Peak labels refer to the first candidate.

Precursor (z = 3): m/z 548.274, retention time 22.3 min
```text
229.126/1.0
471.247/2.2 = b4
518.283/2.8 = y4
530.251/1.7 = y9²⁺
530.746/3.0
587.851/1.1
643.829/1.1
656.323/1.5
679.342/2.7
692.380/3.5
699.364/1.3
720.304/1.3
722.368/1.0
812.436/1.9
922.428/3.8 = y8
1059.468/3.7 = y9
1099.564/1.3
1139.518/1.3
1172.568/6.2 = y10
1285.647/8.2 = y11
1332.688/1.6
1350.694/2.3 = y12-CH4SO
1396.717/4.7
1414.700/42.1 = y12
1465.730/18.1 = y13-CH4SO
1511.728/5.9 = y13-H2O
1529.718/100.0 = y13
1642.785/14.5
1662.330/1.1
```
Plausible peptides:
- IDELLHAM(ox)GELEEK - 0.99
Elemental formula: C70H115N17O26S
Intensity explained: 82%
Stretches of unproven order: A7-E10, L11-K14

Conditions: Source species: Phytophthora nicotianae. Recorded for this sample: material: zoospore flagella membrane fraction; time: zoospore stage; medium: V8 liquid medium, then 2% water agar for 7 days, zoospores released in water; extract: membrane-enriched (Mem-PER), SDS-PAGE gel band in-gel tryptic digest. Protease used: trypsin. Run on timsTOF Pro.